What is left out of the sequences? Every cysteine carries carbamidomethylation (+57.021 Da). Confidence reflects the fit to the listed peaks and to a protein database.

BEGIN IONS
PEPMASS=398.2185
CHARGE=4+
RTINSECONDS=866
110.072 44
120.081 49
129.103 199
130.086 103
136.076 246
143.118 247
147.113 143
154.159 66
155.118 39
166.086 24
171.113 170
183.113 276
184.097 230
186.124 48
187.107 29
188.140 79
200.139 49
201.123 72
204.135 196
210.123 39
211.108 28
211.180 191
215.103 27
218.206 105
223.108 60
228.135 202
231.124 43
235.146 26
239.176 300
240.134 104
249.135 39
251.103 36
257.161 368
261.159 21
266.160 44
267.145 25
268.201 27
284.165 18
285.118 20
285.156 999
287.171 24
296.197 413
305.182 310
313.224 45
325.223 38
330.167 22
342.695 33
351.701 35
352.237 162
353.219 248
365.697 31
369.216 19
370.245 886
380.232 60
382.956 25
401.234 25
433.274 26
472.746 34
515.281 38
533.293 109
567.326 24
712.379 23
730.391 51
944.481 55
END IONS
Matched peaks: [(110.072, "Imm-H"), (129.103, "y1-H2O"), (130.086, "y1-NH3"), (136.076, "Imm-Y"), (147.113, "y1"), (186.124, "y2-H2O"), (187.107, "y2-NH3"), (204.135, "y2"), (249.135, "b2-NH3"), (266.160, "b2"), (284.165, "b5++"), (287.171, "y3-H2O"), (305.182, "y3"), (365.697, "b6++"), (472.746, "b8++"), (515.281, "y4-H2O"), (533.293, "y4"), (567.326, "b5"), (712.379, "b6-H2O"), (730.391, "b6"), (944.481, "b8")]
Rank 1: KHTLSYVDIK(succ)TGK
ID confidence: almost certain, 99%
Formula: C71H116N18O23
Error: -0.7 ppm
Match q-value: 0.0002
Source protein: Succinate dehydrogenase [ubiquinone] flavoprotein subunit, mitochondrial (Sdha, Q8K2B3)
Species: Mus musculus
Residues the ladder does not order: K1-H2, T3-S5, V7-D8

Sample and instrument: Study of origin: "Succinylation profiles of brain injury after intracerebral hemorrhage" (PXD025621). The sample was taken from Mus musculus. The study asks how lysine succinylation of brain proteins changes after intracerebral hemorrhage in mice. Hemorrhage was induced by collagenase injection into the left striatum, with saline-injected sham controls. Brain tissue was taken 3 days later for label-free quantitative succinylproteomics, with three biological replicates per group. Recorded for this sample: strain: C57BL/6; material: brain tissue; treatment: sham (saline injection); time: 3 days after surgery; extract: succinyllysine-enriched peptides. Digested with trypsin. Note that the data were acquired on Q Exactive HF with HCD fragmentation.